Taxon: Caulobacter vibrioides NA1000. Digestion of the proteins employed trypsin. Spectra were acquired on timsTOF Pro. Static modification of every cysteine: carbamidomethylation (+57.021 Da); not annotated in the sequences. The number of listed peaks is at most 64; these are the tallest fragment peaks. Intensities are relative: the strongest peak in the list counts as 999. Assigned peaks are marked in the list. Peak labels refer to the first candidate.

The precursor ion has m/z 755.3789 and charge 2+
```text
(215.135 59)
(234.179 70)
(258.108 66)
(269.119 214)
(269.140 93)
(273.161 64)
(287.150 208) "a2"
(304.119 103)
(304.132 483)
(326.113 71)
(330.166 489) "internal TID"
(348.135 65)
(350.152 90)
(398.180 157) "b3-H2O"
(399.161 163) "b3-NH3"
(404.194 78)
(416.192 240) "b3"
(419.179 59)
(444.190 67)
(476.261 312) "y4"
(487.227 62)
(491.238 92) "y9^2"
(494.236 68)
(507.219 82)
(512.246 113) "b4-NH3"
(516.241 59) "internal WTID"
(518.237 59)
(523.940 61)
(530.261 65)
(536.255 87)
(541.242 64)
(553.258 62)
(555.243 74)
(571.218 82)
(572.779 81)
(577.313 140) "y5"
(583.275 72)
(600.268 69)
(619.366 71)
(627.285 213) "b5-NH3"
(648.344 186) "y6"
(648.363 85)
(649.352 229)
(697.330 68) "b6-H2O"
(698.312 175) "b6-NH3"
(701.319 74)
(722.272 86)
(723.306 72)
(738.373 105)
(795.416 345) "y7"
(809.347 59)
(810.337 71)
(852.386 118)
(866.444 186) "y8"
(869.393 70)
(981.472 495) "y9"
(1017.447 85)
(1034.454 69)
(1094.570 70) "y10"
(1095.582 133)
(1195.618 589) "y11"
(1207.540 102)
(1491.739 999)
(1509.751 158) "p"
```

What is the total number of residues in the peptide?
The peptide has 13 residues.

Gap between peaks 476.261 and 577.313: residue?
Gap: 101.052 | Match: threonine (T) | Residue mass: 101.048

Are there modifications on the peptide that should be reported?
No, none to report.

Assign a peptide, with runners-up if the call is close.
QWTIDAFATGPFR
Probability: 99%

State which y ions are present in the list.
y4, y5, y6, y7, y8, y9, y10 and y11.

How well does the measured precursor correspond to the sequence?
The calculated m/z is 755.3779, so the error is +1.3 ppm.

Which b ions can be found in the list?
b3.